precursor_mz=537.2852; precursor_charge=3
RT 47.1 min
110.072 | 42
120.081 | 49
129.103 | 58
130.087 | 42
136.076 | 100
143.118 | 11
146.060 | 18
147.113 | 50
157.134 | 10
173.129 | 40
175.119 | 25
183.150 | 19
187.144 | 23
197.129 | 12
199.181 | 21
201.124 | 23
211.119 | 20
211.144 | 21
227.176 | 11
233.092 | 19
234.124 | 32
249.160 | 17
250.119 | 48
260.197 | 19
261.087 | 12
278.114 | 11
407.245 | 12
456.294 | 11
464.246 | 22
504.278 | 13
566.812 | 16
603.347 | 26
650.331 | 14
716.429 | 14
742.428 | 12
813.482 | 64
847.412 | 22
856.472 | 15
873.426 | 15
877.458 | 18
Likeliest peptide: NYSIYLNHTMLLK
Conf.: 99%
PTMs: none; Formula: C74H116N18O20S; Precursor error: +0.2 ppm; Explained intensity: 45%; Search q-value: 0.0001; Species: Homo sapiens; Order not fixed by the main ion series: N1-Y2, S3-I4, Y5-L6, H8-M10
Matched peaks:
110.072 | 42 H immonium
120.081 | 49 unknown
129.103 | 58 y1-H2O
130.087 | 42 y1-NH3
136.076 | 100 Y immonium
143.118 | 11 unknown
146.060 | 18 unknown
147.113 | 50 y1
157.134 | 10 unknown
173.129 | 40 unknown
175.119 | 25 unknown
183.150 | 19 unknown
187.144 | 23 y3^2+
197.129 | 12 unknown
199.181 | 21 unknown
201.124 | 23 unknown
211.119 | 20 unknown
211.144 | 21 unknown
227.176 | 11 unknown
233.092 | 19 unknown
234.124 | 32 unknown
249.160 | 17 unknown
250.119 | 48 a2
260.197 | 19 y2
261.087 | 12 b2-NH3
278.114 | 11 b2
407.245 | 12 unknown
456.294 | 11 unknown
464.246 | 22 unknown
504.278 | 13 int(IYLN)
566.812 | 16 y9^2+
603.347 | 26 unknown
650.331 | 14 unknown
716.429 | 14 unknown
742.428 | 12 y6
813.482 | 64 unknown
847.412 | 22 unknown
856.472 | 15 y7
873.426 | 15 unknown
877.458 | 18 unknown

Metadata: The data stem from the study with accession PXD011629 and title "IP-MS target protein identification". Antibody cross-linked to CNBr-activated Sepharose 4B, pull-down from membrane or nuclear extracts; target band excised from Coomassie-stained SDS-PAGE, in-gel digested; LC-MS/MS on Q Exactive or LTQ Orbitrap Velos. The sample: material: SDS-PAGE gel band of immunoprecipitate; treatment: immunoprecipitation with monoclonal antibody; extract: antibody pull-down, in-gel digest. enzyme=trypsin. Which fragmentation method? HCD.